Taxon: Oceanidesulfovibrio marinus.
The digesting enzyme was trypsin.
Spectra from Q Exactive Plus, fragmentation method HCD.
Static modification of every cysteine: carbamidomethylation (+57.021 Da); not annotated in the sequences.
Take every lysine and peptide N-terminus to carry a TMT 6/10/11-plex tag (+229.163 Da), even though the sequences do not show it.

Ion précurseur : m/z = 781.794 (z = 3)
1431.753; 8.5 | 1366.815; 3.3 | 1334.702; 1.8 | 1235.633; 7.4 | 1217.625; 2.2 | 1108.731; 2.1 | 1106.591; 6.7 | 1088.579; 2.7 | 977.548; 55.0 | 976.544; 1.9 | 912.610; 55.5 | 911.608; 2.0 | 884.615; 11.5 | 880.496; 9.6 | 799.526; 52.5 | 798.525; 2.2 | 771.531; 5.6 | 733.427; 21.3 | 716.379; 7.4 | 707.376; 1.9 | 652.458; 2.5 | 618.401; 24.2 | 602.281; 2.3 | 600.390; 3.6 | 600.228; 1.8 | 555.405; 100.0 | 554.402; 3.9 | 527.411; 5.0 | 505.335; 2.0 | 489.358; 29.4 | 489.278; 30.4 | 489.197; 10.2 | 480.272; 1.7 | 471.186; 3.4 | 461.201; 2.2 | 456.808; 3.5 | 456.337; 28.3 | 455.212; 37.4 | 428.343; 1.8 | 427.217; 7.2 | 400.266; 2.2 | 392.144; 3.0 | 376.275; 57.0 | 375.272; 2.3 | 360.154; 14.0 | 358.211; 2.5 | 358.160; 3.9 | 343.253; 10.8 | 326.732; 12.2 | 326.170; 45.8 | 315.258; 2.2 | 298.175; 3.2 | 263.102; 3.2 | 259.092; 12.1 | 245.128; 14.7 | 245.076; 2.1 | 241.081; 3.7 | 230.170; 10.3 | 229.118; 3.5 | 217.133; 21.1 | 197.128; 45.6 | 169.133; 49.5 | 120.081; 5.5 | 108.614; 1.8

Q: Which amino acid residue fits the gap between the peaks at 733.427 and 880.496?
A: A residue mass of 147.068, that of phenylalanine (F), matches the observed gap of 147.069.

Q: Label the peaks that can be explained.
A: y1 at 376.275 | y2 at 489.358 | y3 at 618.401 | y4 at 733.427 | y5 at 880.496 | y6 at 977.548 | y6²⁺ at 489.278 | y7 at 1106.591 | y8 at 1235.633 | y9 at 1334.702 | y10 at 1431.753 | y10²⁺ at 716.379 | b1 at 343.253 | b2 at 456.337 | b3 at 555.405 | b4 at 652.458 | b5 at 799.526 | b6 at 912.610 | b8 at 1108.731 | b10 at 1366.815 | y3-H2O at 600.390 | y4-H2O²⁺ at 358.211 | y6-H2O²⁺ at 480.272 | y7-H2O at 1088.579 | y8-H2O at 1217.625 | y10-H2O²⁺ at 707.376 | a1 at 315.258 | a2 at 428.343 | a3 at 527.411 | a5 at 771.531 | a6 at 884.615 | int(VP-CO) at 169.133 | int(VP) at 197.128 | int(PF-CO) at 217.133 | int(VE) at 229.118 | int(EE-H2O) at 241.081 | int(DE) at 245.076 | int(PF) at 245.128 | int(EE) at 259.092 | int(FD) at 263.102 | int(PVE) at 326.170 | int(VEE) at 358.160 | int(PFD) at 360.154 | int(FDE) at 392.144 | int(PVEE) at 455.212 | int(EPFD) at 489.197 | int(PFDEI) at 602.281 | imm(F) at 120.081 | intact tag at 230.170

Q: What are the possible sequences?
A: LLVPFIPVEEPFDEIK, probability 99%